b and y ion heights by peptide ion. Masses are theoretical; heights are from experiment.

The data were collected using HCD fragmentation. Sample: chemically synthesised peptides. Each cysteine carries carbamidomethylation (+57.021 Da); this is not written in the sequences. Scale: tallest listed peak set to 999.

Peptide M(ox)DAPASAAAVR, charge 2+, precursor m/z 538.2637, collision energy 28
175.119 24 y1
263.070 416 b2
274.187 10 y2
334.107 422 b3
345.224 16 y3
371.714 119 y8(2+)
407.233 46 y9(2+)
416.262 31 y4
431.159 7 b4
487.299 34 y5
502.197 9 b5
574.331 79 y6
589.229 2 b6
645.368 61 y7
660.266 3 b7
731.303 3 b8
742.421 999 y8
813.458 116 y9
928.485 34 y10

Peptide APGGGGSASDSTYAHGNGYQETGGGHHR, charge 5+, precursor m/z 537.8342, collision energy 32
169.097 201 b2
175.119 432 y1
225.122 115 y3(2+)
226.119 56 b3
253.633 85 y4(2+)
282.143 117 y5(2+)
283.140 84 b4
310.654 254 y6(2+)
312.178 295 y2
340.162 58 b5
361.178 495 y7(2+)
397.183 158 b6
425.699 168 y8(2+)
438.197 52 y12(3+)
449.237 58 y3
484.215 623 b7
489.729 189 y9(2+)
502.891 183 y14(3+)
506.258 131 y4
526.570 140 y15(3+)
555.252 529 b8
563.280 292 y5
571.260 61 y10(2+)
580.924 181 y16(3+)
599.771 76 y11(2+)
614.607 189 y17(3+)
620.301 999 y6
642.284 99 b9
643.618 296 y18(3+)
656.792 55 y12(2+)
681.960 116 y19(3+)
685.303 376 y13(2+)
687.289 65 b16(2+)
710.971 79 y20(3+)
721.349 946 y7
753.833 434 y14(2+)
757.311 301 b10
772.822 87 b18(2+)
789.351 241 y15(2+)
850.391 648 y8
870.883 125 y16(2+)
978.450 140 y9
1198.535 52 y11

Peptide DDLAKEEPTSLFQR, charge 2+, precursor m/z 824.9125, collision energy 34
175.119 195 y1
231.061 186 b2
303.178 50 y2
344.145 598 b3
415.182 224 b4
424.735 8 y7(2+)
450.246 84 y3
543.277 22 b5
563.330 47 y4
617.825 286 y10(2+)
650.362 53 y5
653.344 109 y11(2+)
672.320 176 b6
709.886 68 y12(2+)
751.410 55 y6
767.399 82 y13(2+)
801.362 108 b7
848.462 999 y7
977.505 434 y8
1086.495 7 b10
1106.548 603 y9
1234.643 195 y10
1305.680 67 y11

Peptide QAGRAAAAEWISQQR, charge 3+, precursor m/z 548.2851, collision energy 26
175.119 101 y1
200.103 27 b2
259.638 23 y4(2+)
303.178 58 y2
316.180 74 y5(2+)
349.191 46 b8(2+)
409.219 106 y6(2+)
413.226 16 b4
413.712 76 b9(2+)
431.236 103 y3
506.752 200 b10(2+)
509.259 19 y8(2+)
518.268 999 y4
555.300 24 b6
563.294 21 b11(2+)
606.810 37 b12(2+)
626.337 61 b7
631.352 522 y5
697.374 72 b8
722.376 91 y13(2+)
757.895 38 y14(2+)
817.432 247 y6
826.417 453 b9
946.474 47 y7
1012.496 136 b10

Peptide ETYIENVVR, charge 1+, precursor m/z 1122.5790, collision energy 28
175.119 753 y1
274.187 107 y2
394.161 297 b3
487.299 999 y4
636.288 160 b5
750.330 116 b6
849.399 256 b7
948.467 109 b8
993.536 642 y8

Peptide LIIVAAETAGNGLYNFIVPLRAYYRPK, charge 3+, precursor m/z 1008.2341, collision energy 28
147.113 29 y1
227.175 880 b2
244.166 22 y2
340.259 647 b3
439.328 192 b4
510.365 153 b5
563.330 23 y4
581.402 149 b6
582.338 220 y9(2+)
631.872 99 y10(2+)
688.414 46 y11(2+)
710.445 80 b7
761.948 22 y12(2+)
797.430 25 y6
811.492 53 b8
818.970 69 y13(2+)
900.501 136 y14(2+)
957.043 75 y15(2+)
985.554 438 y16(2+)
1042.576 252 y17(2+)
1071.086 968 y18(2+)
1106.605 677 y19(2+)
1157.129 895 y20(2+)
1221.650 663 y21(2+)
1257.169 999 y22(2+)
1292.687 923 y23(2+)
1342.221 334 y24(2+)
1390.268 48 b25(2+)
1398.763 198 y25(2+)